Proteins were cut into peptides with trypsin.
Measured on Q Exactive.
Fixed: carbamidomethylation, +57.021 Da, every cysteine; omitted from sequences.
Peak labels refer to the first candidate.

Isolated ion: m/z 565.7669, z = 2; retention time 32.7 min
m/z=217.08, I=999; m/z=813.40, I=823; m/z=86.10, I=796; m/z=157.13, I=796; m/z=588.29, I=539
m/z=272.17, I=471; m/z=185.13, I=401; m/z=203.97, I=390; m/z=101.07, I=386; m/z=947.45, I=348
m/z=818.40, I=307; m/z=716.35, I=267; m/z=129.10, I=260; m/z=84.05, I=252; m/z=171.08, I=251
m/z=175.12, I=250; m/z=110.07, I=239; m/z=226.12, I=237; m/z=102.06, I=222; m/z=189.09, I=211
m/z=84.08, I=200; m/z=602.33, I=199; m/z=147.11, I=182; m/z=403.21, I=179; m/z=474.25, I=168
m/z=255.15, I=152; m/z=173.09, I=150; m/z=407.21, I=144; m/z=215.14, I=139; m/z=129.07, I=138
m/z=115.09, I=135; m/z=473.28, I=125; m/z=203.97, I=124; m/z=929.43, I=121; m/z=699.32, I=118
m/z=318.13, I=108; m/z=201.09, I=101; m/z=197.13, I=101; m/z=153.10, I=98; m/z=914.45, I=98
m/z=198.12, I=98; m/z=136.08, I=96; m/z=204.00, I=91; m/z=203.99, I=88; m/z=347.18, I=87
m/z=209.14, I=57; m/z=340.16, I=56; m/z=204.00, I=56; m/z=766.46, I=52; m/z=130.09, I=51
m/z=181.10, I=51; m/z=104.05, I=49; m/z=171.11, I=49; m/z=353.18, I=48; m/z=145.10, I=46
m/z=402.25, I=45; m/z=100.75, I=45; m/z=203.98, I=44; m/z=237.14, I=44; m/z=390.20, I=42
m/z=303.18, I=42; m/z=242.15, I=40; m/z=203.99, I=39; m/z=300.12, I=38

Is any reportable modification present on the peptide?
No.

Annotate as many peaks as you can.
- 84.05: Imm-Q-NH3
- 101.07: Imm-Q
- 104.05: Imm-M
- 175.12: y1
- 189.09: a2
- 217.08: b2
- 255.15: y2-NH3
- 272.17: y2
- 300.12: b3-H2O
- 318.13: b3
- 340.16: int. PQN
- 403.21: y3
- 407.21: y7²⁺
- 474.25: y4
- 588.29: y5
- 699.32: y6-NH3
- 716.35: y6
- 813.40: y7
- 914.45: y8

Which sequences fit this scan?
TDTPQNAMPR, almost certain, 99%
Probable co-eluting peptide: ALETDEAVQR [z=2] - b2 185.13, y2 303.18, y3 402.25, y4 473.28, y5 602.33, y7 818.40, y8 947.45